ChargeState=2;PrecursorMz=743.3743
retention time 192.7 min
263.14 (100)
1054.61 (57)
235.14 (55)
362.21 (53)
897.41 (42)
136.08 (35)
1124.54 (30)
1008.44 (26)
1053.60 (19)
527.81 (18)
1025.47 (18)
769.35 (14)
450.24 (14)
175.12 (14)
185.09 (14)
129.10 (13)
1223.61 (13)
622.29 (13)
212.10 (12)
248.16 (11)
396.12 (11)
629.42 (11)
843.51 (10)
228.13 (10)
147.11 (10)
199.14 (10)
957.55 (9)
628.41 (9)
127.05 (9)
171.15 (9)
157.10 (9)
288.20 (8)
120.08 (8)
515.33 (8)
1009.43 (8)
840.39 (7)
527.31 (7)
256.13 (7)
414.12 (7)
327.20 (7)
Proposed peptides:
#1 VYVVQGAFGDAMTK (prob. 99%)
PTMs: none
Formula: C67H104N16O20S
Theoretical neutral mass: 1484.7334 Da
Mass error: +0.5 ppm
Explained intensity: 67%
Bond coverage: 10 of 13
Neutral mass: 1484.734 Da
Stretches of unproven order: V1-Y2, G9-D10, A11-M12
Assigned peaks:
immonium F 120.08
y1-H2O 129.10
immonium Y 136.08
y1 147.11
internal VV-CO 171.15
internal VV 199.14
internal VQ 228.13
a2 235.14
y2 248.16
b2 263.14
internal VVQ 327.20
b3 362.21
y4 450.24
y6 622.29
y7 769.35
y8 840.39
y9 897.41
y10-NH3 1008.44
y10 1025.47
y11 1124.54
y12 1223.61

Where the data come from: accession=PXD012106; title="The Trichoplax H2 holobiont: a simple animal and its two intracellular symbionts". The sample derives from Trichoplax sp. H2. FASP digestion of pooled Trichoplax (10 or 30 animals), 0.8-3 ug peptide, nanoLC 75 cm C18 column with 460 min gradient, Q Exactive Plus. Conditions of this sample: material: whole animals. Peptides were produced with trypsin as the protease. Fragmentation type: HCD.